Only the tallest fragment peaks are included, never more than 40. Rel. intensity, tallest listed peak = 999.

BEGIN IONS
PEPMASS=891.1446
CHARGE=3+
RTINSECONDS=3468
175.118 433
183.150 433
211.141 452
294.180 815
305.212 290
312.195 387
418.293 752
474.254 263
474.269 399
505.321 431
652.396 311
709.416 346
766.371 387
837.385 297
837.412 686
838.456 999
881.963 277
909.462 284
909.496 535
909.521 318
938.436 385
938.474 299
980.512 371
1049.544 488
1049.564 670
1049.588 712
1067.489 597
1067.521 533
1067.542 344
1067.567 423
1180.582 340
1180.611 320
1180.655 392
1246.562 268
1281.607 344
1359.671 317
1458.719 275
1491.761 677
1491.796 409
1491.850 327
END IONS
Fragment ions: b5 = 838.456 | b1 = 418.293 | y7 = 837.412 | y13 = 1491.761 | b8-H2O = 1049.564 | y9 = 1067.489 | b6 = 909.496 | internal LP = 211.141 | y1 = 175.118 | internal LP-CO = 183.150 | b2 = 505.321 | b8 = 1067.567 | y4 = 474.269 | b9 = 1180.655 | y6 = 766.371 | b4 = 709.416 | y11 = 1281.607 | y10 = 1180.582 | b12 = 1491.850 | b3 = 652.396 | y8 = 938.474 | whole tag = 305.212 | y16^2 = 881.963
Likeliest peptide: (+304.21)-LSFGEAASLPLTIETAYEGLER [99%]
Molecular formula: C113[13C]7H191N28[15N]O39; Monoisotopic mass: 2670.4059 Da; Explained intensity: 61%; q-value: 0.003; Order not shown by the fragments: A7-S8, P10-L11, Y17-E18, G19-E21

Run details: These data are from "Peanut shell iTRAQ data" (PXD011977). The sample derives from Arachis hypogaea. Recorded for this sample: run type: fraction series; material: shell; extract: high-pH reversed-phase peptide fraction; itraq channels: mixed treatment conditions. The peptides result from digestion with trypsin. For these measurements the instrument was TripleTOF 5600.